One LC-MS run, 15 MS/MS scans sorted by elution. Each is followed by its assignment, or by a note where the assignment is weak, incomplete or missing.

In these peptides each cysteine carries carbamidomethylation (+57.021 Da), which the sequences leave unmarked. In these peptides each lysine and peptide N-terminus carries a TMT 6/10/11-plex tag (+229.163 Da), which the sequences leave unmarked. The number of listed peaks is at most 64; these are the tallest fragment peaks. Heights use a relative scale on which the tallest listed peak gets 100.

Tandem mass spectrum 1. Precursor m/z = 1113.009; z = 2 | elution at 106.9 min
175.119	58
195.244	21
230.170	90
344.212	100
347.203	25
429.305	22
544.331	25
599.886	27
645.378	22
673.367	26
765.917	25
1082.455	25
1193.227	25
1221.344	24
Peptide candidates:
- NLSEGNNANYTEY[Phospho]VATR (low)
- NLSEGNNANY[Phospho]TEYVATR (very low)
- NLSEGNNANYT[Phospho]EYVATR (very low)
The doubt is over which residue is modified.
Annotation, assuming the first: 175.119 y1 | 230.170 cleaved tag | 344.212 b1 | 347.203 y3 | 429.305 a2 | 544.331 b3 | 645.378 a4 | 673.367 b4 | 1082.455 y8

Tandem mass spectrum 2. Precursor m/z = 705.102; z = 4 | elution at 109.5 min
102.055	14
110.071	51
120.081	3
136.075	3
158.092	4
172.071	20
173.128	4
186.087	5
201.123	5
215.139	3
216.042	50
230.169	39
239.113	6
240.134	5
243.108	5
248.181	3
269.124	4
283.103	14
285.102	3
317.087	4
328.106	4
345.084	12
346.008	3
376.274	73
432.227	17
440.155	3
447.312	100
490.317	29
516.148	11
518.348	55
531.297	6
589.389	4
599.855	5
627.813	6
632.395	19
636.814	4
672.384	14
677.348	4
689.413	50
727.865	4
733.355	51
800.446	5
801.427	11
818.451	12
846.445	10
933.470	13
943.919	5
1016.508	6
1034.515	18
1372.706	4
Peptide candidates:
- SDVSDISTHT[Phospho]VTYGNIEGNAAK (low)
- SDVSDISTHTVTY[Phospho]GNIEGNAAK (very low)
- SDVSDISTHTVT[Phospho]YGNIEGNAAK (very low)
The doubt is over which residue is modified.
Annotation, assuming the first: 102.055 imm(E) | 110.071 imm(H) | 136.075 imm(Y) | 158.092 internal NA-28 | 172.071 internal GN | 173.128 internal IS-28 | 186.087 internal NA | 201.123 internal IS | 230.169 cleaved tag | 239.113 internal TH | 243.108 internal GNA | 376.274 y1 | 432.227 b2 | 447.312 y2 | 518.348 y3 | 531.297 b3 | 627.813 b10-98(2+) | 632.395 y4 | 672.384 y5-17 | 677.348 b11-98(2+) | 689.413 y5 | 727.865 b12-98(2+) | 733.355 b5 | 800.446 y6-18 | 801.427 y6-17 | 818.451 y6 | 846.445 b6 | 933.470 b7 | 943.919 b15(2+) | 1016.508 b8-18 | 1034.515 b8

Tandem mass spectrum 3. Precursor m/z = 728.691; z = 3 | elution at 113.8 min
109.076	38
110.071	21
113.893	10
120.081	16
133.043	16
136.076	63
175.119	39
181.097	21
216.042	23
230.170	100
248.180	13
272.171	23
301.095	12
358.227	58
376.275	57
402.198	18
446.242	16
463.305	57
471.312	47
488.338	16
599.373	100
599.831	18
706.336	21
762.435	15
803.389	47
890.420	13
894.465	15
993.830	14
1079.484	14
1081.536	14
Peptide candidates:
- QLQYCASVDSPY[Phospho]SK (high)
Annotation: 133.043 imm(C(cam)) | 136.076 imm(Y) | 216.042 imm(Y(ph)) | 230.170 cleaved tag | 358.227 b1 | 376.275 y1 | 402.198 y4(2+) | 463.305 y2 | 471.312 b2 | 599.373 b3 | 706.336 y3 | 762.435 b4 | 803.389 y4 | 890.420 y5

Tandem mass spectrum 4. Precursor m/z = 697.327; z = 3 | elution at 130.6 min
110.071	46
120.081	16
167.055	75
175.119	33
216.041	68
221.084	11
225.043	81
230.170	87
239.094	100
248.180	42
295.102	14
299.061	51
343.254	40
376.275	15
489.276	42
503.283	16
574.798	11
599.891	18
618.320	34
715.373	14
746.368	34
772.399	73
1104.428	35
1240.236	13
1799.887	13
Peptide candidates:
- LCQDY[Phospho]DTIGPEGGSLR (high)
Annotation: 175.119 y1 | 216.041 imm(Y(ph)) | 230.170 cleaved tag | 343.254 b1 | 489.276 y5 | 503.283 b2 | 618.320 y6 | 715.373 y7 | 746.368 b4 | 772.399 y8 | 1104.428 b6

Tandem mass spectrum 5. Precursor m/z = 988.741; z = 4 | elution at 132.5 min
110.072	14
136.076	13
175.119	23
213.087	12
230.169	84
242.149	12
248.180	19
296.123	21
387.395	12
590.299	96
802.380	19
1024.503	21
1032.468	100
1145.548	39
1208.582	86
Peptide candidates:
- GSSEPDTEIQSGGGTEVY[Phospho]VLAKPSPPEVSGPADR (low)
Annotation: 136.076 imm(Y) | 175.119 y1 | 213.087 internal PD | 230.169 cleaved tag | 242.149 internal IQ | 590.299 b4 | 802.380 b6 | 1024.503 y10 | 1032.468 b8 | 1145.548 b9 | 1208.582 y12

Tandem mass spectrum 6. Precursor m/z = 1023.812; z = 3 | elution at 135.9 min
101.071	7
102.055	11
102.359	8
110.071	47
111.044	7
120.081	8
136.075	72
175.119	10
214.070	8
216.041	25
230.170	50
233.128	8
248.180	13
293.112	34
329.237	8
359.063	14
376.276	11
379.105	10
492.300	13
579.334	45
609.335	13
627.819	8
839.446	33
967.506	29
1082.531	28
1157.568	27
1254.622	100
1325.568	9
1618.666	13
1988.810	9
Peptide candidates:
- VYSPYQDY[Phospho]YEVVPPNAHEATYVR (medium)
- VYSPYQDYY[Phospho]EVVPPNAHEATYVR (very low)
The doubt is over which residue is modified.
Annotation, assuming the first: 101.071 imm(Q) | 102.055 imm(E) | 110.071 imm(H) | 136.075 imm(Y) | 175.119 y1 | 216.041 imm(Y(ph)) | 230.170 cleaved tag | 293.112 internal YE | 329.237 b1 | 359.063 internal DY[Phospho] | 492.300 b2 | 579.334 b3 | 609.335 y5 | 627.819 y11(2+) | 839.446 b5 | 967.506 b6 | 1082.531 b7 | 1157.568 y10 | 1254.622 y11 | 1325.568 b8

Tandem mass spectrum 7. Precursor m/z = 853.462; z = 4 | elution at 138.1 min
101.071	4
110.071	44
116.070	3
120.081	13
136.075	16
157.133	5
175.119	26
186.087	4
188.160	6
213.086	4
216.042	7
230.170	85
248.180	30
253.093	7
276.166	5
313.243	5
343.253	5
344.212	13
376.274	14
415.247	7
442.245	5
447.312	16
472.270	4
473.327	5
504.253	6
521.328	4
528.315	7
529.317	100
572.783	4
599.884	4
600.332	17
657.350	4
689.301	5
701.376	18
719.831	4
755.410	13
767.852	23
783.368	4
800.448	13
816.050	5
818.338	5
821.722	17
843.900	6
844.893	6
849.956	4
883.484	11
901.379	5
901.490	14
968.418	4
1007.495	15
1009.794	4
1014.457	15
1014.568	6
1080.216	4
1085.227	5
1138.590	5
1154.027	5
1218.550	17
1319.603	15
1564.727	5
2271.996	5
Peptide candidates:
- NAGQTVTIIAQYKPEEY[Phospho]SRFEAK (medium)
- NAGQTVTIIAQYKPEEYS[Phospho]RFEAK (very low)
- NAGQTVTIIAQY[Phospho]KPEEYSRFEAK (very low)
The doubt is over which residue is modified.
Annotation, assuming the first: 101.071 imm(Q) | 120.081 imm(F) | 136.075 imm(Y) | 216.042 imm(Y(ph)) | 230.170 cleaved tag | 344.212 b1 | 376.274 y1 | 415.247 b2 | 447.312 y2 | 472.270 b3 | 504.253 internal RFEA | 600.332 b4 | 701.376 b5 | 800.448 b6 | 883.484 b7-18 | 901.490 b7 | 1014.568 b8 | 1564.727 y10

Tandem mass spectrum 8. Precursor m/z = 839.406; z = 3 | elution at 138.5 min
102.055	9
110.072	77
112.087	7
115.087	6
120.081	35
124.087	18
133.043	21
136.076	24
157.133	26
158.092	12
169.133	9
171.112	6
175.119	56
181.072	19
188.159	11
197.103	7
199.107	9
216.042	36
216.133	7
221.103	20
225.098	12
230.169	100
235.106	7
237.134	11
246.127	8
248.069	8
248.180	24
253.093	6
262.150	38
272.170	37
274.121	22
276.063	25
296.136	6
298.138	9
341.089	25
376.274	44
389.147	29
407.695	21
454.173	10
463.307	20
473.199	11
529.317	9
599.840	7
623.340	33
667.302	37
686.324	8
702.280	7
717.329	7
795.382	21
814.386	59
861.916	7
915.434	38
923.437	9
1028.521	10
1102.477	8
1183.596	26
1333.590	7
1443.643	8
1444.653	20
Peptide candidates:
- Y[Phospho]YRPTEVDFLQGDCSK (low)
- YY[Phospho]RPTEVDFLQGDCSK (very low)
The doubt is over which residue is modified.
Annotation, assuming the first: 102.055 imm(E) | 112.087 imm(R-17) | 120.081 imm(F) | 133.043 imm(C(cam)) | 136.076 imm(Y) | 216.042 imm(Y(ph)) | 230.169 cleaved tag | 376.274 y1 | 463.307 y2 | 473.199 b1 | 623.340 y3 | 667.302 b8(2+) | 795.382 y5 | 814.386 y12(2+) | 923.437 y6 | 1102.477 b6-17 | 1183.596 y8 | 1333.590 b8

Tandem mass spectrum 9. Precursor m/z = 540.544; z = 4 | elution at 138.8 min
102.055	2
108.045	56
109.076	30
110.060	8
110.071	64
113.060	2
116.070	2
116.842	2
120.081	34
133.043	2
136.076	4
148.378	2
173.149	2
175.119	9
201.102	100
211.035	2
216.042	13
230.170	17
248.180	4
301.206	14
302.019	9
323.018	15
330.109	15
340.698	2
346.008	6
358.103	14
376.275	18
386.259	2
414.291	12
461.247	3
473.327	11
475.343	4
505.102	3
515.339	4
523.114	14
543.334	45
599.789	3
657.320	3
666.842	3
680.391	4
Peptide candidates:
- ALEHFTDLY[Phospho]DIKR (fairly high)
Annotation: 102.055 imm(E) | 110.071 imm(H) | 120.081 imm(F) | 136.076 imm(Y) | 175.119 y1 | 216.042 imm(Y(ph)) | 230.170 cleaved tag | 301.206 b1 | 340.698 b4(2+) | 414.291 b2 | 515.339 a3 | 543.334 b3 | 666.842 y8(2+) | 680.391 b4

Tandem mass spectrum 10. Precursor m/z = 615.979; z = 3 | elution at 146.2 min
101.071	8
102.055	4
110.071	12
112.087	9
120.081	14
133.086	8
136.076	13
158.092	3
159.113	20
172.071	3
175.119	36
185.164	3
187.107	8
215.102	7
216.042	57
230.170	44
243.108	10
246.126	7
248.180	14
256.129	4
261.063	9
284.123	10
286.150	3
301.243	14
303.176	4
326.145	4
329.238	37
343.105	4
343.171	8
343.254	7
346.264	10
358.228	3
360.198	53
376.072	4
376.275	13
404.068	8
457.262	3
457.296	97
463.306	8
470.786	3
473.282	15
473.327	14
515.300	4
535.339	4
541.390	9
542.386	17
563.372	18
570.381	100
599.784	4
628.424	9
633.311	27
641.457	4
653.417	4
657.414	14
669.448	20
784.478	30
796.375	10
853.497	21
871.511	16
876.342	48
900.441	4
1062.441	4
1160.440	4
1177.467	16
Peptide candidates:
- VQLVDSVY[Phospho]CIGQR (high)
Annotation: 101.071 imm(Q) | 112.087 imm(R-17) | 136.076 imm(Y) | 158.092 y1-17 | 159.113 internal SV-28 | 175.119 y1 | 187.107 internal SV | 215.102 internal VD | 216.042 imm(Y(ph)) | 230.170 cleaved tag | 286.150 y2-17 | 301.243 a1 | 303.176 y2 | 329.238 b1 | 343.105 internal VY[Phospho] | 343.171 y3-17 | 360.198 y3 | 376.072 internal Y[Phospho]C-28 | 404.068 internal Y[Phospho]C | 457.296 b2 | 473.282 y4 | 542.386 a3 | 570.381 b3 | 633.311 y5 | 641.457 a4 | 669.448 b4 | 784.478 b5 | 853.497 b6-18 | 871.511 b6 | 876.342 y6 | 1062.441 y8 | 1160.440 y9-17 | 1177.467 y9

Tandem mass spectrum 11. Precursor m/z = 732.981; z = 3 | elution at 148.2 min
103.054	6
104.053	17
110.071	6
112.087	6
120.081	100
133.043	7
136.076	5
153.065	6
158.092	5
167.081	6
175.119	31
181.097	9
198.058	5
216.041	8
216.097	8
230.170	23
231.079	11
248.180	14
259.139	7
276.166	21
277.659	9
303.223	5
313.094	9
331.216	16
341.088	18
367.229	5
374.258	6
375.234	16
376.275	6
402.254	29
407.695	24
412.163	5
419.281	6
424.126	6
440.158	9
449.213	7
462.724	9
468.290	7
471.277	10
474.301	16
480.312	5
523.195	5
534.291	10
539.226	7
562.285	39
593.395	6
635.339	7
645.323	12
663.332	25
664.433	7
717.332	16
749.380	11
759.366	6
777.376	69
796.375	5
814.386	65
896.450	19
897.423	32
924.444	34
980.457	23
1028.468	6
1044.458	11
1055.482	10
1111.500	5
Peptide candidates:
- TACTNFMM[Oxidation]T[Phospho]PY[Phospho]VVTR (fairly high)
- TACTNFM[Oxidation]MT[Phospho]PY[Phospho]VVTR (very low)
The doubt is over which residue is modified.
Annotation, assuming the first: 104.053 imm(M) | 112.087 imm(R-17) | 120.081 imm(F) | 133.043 imm(C(cam)) | 136.076 imm(Y) | 158.092 y1-17 | 175.119 y1 | 216.041 imm(Y(ph)) | 216.097 internal TN | 230.170 cleaved tag | 259.139 y2-17 | 276.166 y2 | 303.223 a1 | 313.094 internal PY[Phospho]-28 | 331.216 b1 | 341.088 internal PY[Phospho] | 374.258 a2 | 375.234 y3 | 402.254 b2 | 407.695 y6(2+) | 440.158 internal PY[Phospho]V | 449.213 y7-98(2+) | 474.301 y4 | 523.195 internal CTNF | 534.291 a3 | 539.226 internal PY[Phospho]VV | 562.285 b3 | 635.339 a4 | 645.323 b4-18 | 663.332 b4 | 717.332 y5 | 749.380 a5 | 759.366 b5-18 | 777.376 b5 | 796.375 y6-18 | 814.386 y6 | 896.450 a6 | 897.423 y7-98 | 924.444 b6 | 1044.458 y8-98 | 1055.482 b7

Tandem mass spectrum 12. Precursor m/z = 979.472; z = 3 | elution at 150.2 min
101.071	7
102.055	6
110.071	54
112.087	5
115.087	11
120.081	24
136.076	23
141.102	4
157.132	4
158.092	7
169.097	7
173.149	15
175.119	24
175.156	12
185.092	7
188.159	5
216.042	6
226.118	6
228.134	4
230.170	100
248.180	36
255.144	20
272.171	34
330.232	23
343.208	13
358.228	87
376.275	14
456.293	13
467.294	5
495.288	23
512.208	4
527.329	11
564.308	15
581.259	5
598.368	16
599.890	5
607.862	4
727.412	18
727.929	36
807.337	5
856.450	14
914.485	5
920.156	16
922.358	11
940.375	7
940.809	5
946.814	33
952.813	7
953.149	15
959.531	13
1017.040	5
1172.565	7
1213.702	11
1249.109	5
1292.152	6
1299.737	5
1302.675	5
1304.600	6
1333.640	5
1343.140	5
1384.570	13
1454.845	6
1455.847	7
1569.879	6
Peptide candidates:
- QHSY[Phospho]DT[Phospho]FVDLQKEEAALAPR (low)
- QHS[Phospho]Y[Phospho]DTFVDLQKEEAALAPR (very low)
- QHS[Phospho]YDT[Phospho]FVDLQKEEAALAPR (very low)
The doubt is over which residue is modified.
Annotation, assuming the first: 101.071 imm(Q) | 102.055 imm(E) | 110.071 imm(H) | 112.087 imm(R-17) | 120.081 imm(F) | 136.076 imm(Y) | 141.102 internal AP-28 | 158.092 y1-17 | 169.097 internal AP | 175.119 y1 | 216.042 imm(Y(ph)) | 230.170 cleaved tag | 255.144 y2-17 | 272.171 y2 | 330.232 a1 | 343.208 y3 | 358.228 b1 | 456.293 y4 | 467.294 a2 | 495.288 b2 | 512.208 b6-98(2+) | 527.329 y5 | 564.308 b3-18 | 598.368 y6 | 727.412 y7 | 727.929 y11(2+) | 807.337 b4-18 | 856.450 y8 | 922.358 b5-18 | 940.375 b5 | 946.814 precursor-98(3+) | 1172.565 y18-98(2+) | 1213.702 y9 | 1384.570 b9-98 | 1454.845 y11 | 1455.847 y11+i | 1569.879 y12

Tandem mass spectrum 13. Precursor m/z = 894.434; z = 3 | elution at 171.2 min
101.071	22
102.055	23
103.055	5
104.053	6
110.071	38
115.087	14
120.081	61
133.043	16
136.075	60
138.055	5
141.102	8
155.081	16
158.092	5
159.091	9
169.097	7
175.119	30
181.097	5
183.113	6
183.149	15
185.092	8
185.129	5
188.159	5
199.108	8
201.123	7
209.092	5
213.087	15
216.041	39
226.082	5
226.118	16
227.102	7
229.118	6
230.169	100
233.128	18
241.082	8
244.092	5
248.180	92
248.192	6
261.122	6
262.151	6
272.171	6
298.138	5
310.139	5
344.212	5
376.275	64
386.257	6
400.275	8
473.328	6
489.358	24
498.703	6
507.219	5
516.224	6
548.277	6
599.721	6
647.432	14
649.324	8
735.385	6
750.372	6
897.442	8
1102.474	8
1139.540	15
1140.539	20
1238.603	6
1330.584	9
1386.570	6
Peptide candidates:
- NTY[Phospho]NQTALDIVNQFTTSQASR (high)
Annotation: 101.071 imm(Q) | 120.081 imm(F) | 136.075 imm(Y) | 158.092 y1-17 | 175.119 y1 | 216.041 imm(Y(ph)) | 230.169 cleaved tag | 262.151 y2 | 344.212 b1 | 548.277 y5 | 649.324 y6 | 750.372 y7 | 897.442 y8 | 1102.474 b7 | 1139.540 y10 | 1140.539 y10+i | 1238.603 y11 | 1330.584 b9

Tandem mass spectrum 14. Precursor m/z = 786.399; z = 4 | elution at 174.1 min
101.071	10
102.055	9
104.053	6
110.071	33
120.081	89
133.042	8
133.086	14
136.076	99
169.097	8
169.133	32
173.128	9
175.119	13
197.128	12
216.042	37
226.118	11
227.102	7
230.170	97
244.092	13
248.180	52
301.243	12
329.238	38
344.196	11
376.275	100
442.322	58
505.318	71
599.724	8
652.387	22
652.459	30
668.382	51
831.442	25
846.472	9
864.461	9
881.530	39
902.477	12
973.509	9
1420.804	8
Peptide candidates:
- VIPLGGDCTVY[Phospho]PVFVNEAAYYEK (medium)
- VIPLGGDCT[Phospho]VYPVFVNEAAYYEK (very low)
The doubt is over which residue is modified.
Annotation, assuming the first: 102.055 imm(E) | 120.081 imm(F) | 133.042 imm(C(cam)) | 136.076 imm(Y) | 169.133 internal PV-28 | 197.128 internal PV | 216.042 imm(Y(ph)) | 230.170 cleaved tag | 244.092 internal NE | 301.243 a1 | 329.238 b1 | 344.196 internal PVF | 376.275 y1 | 442.322 b2 | 505.318 y2 | 652.459 b4 | 668.382 y3 | 831.442 y4 | 881.530 b7 | 902.477 y5 | 973.509 y6

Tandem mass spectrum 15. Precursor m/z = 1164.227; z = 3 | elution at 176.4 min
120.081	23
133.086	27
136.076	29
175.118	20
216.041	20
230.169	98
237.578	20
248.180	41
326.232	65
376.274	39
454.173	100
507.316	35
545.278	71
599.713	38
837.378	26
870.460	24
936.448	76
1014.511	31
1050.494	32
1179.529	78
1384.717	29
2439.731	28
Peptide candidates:
- AEDEYVNEPLY[Phospho]LNTFANALGSAEYMK (medium)
- AEDEYVNEPLYLNT[Phospho]FANALGSAEYMK (very low)
The doubt is over which residue is modified.
Annotation, assuming the first: 120.081 imm(F) | 136.076 imm(Y) | 216.041 imm(Y(ph)) | 230.169 cleaved tag | 376.274 y1 | 454.173 internal PLY[Phospho] | 507.316 y2 | 545.278 b3 | 837.378 b5 | 870.460 y5 | 936.448 b6 | 1014.511 y7 | 1050.494 b7 | 1179.529 b8

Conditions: Species sampled: Mus musculus. Experimental condition: method: TMT labelled, phosphopeptide enrichment, LC-MS/MS; extract: phosphotyrosine enrichment. Protease: trypsin. Fragmentation by HCD.